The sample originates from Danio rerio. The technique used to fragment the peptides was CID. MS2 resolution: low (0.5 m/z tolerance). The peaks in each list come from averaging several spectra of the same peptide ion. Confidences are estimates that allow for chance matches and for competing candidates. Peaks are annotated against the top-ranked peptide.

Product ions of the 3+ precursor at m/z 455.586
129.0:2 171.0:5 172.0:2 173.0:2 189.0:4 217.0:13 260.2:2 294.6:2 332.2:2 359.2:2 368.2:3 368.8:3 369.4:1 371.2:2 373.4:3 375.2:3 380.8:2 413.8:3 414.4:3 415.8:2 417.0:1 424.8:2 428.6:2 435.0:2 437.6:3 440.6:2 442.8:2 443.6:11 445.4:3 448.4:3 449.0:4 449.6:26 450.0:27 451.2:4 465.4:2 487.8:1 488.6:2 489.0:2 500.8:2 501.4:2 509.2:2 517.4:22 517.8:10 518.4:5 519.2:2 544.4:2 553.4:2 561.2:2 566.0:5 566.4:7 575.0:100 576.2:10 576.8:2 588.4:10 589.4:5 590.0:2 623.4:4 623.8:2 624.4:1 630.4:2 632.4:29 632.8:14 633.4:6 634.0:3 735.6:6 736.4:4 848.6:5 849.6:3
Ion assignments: 217.0: b(2) | 260.2: y(2) | 332.2: b(3) | 373.4: y(3) | 450.0: parent-18(3+) | 517.8: y(9)(2+) | 553.4: b(10)(2+) | 575.0: y(10)(2+) | 588.4: y(5) | 589.4: y(5) M+1 | 630.4: b(6) | 632.4: y(11)(2+) | 735.6: y(6) | 848.6: y(7) | 849.6: y(7) M+1
Best hit: TDDGKLFSQLIK, 99%
Explained intensity: 51%
Bonds covered: 8 of 11
Stretches of unproven order: G4-K5, S8-Q9, I11-K12